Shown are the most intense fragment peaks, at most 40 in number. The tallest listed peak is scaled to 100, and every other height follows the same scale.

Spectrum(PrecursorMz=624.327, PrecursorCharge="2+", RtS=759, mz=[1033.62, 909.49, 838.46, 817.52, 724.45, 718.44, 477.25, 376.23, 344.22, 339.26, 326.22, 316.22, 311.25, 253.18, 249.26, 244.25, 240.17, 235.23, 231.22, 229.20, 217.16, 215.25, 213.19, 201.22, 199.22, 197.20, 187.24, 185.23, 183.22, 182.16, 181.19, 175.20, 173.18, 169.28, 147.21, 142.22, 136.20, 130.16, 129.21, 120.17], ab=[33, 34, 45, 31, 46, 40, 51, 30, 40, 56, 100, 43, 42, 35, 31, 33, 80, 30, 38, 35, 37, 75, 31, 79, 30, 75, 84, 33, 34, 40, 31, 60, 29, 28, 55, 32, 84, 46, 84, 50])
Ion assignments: 147.21 = y1; 376.23 = y3; 477.25 = y4; 718.44 = y6; 817.52 = y7; 1033.62 = y9; 215.25 = b2; 129.21 = y1-H2O; 197.20 = b2-H2O; 187.24 = a2
Potential peptides:
1. ITSEVLQTNDK (almost certain)
Modifications: none | Molecular formula: C52H90N14O21 | Bond coverage: 6 of 10 | Protein match: Proline-rich protein PRCC isoform X1 (725042, A0A7M7H5J9) | Taxon: Apis mellifera | Observed mass: 1246.639 Da | Stretches of unproven order: I1-T2, S3-E4, L6-Q7, N9-D10

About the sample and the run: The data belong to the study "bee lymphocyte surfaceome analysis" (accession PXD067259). The origin of the sample is Apis mellifera. Experimental condition: material: hemocytes; extract: cell-surface tryptic shaving peptides. The enzyme used for digestion was trypsin. Instrument: Orbitrap Exploris 240 (fragmentation by HCD). The fragment scans are low resolution (about ±0.5 m/z).